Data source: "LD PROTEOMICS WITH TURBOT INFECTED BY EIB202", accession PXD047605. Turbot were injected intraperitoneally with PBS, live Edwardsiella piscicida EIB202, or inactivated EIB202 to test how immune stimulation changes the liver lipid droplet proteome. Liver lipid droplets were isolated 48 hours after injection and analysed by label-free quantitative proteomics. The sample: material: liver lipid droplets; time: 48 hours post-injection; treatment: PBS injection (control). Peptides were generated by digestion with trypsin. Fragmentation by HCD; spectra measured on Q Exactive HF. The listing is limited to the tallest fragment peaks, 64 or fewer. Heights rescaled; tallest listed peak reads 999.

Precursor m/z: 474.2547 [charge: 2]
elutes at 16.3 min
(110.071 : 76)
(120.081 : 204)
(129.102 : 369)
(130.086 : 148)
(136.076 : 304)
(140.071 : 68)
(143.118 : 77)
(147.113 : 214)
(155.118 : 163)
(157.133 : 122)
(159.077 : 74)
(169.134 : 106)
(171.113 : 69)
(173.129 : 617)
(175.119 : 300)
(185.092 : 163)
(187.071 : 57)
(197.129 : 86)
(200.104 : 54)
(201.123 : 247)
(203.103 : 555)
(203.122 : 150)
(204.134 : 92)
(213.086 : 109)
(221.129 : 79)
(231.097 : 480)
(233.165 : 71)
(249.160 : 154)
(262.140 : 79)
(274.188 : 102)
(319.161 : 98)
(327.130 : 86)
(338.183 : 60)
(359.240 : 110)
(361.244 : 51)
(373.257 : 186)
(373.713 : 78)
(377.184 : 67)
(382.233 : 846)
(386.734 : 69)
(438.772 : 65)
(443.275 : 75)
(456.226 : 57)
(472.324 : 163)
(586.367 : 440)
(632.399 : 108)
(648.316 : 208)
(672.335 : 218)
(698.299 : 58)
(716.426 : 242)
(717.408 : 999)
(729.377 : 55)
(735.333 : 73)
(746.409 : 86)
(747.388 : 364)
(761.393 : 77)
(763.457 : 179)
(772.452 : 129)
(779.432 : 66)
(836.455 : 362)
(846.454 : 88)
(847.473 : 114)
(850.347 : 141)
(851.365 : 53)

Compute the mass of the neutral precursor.
946.495 Da. Working: subtract the proton mass 1.00728 from the m/z, then multiply by 2.

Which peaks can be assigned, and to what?
175.119 y1, 203.103 a2, 213.086 b2-H2O, 231.097 b2, 274.188 y2, 373.257 y3, 472.324 y4, 586.367 y5, 717.408 y6, 846.454 y7

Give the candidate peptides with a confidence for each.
{"TEMNVVVR": "very strong, 99%"}

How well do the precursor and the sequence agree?
Theory gives m/z 474.2526; the error is then +4.5 ppm.

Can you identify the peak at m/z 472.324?
Peak m/z 472.324 -> y4: the last 4 residues (VVVR), charge 1+.